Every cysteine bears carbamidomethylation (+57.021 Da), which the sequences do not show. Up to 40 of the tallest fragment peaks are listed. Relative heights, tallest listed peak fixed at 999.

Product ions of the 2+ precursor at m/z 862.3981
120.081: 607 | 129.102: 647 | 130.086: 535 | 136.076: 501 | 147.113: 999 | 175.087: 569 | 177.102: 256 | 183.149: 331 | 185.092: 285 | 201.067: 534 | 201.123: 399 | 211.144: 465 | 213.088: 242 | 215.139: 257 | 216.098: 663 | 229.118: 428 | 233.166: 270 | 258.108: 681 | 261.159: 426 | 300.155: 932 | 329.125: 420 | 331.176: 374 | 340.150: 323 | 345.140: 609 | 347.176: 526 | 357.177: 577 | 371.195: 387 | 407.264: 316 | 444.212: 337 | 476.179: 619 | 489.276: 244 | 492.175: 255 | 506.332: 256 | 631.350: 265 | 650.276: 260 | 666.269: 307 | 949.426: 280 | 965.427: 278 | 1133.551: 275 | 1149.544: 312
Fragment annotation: 147.113 y1; 300.155 int. EVA; 129.102 y1-H2O; 476.179 b4; 345.140 int. SQE; 357.177 int. QEV; 130.086 y1-NH3; 201.067 b2-H2O; 329.125 b3-H2O; 371.195 int. AIDA; 444.212 int. SQEV; 1149.544 y10; 666.269 y5; 965.427 y8
Call: MSQEVAIDALGDEW[Dioxidation]K (doubtful, 35%) / anything else (leaning, 65%)

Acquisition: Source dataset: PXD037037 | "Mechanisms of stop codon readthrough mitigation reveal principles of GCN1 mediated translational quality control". Species listed for the study: Caenorhabditis elegans and Homo sapiens. Digest: trypsin. Recorded with HCD fragmentation (instrument: Q Exactive HF).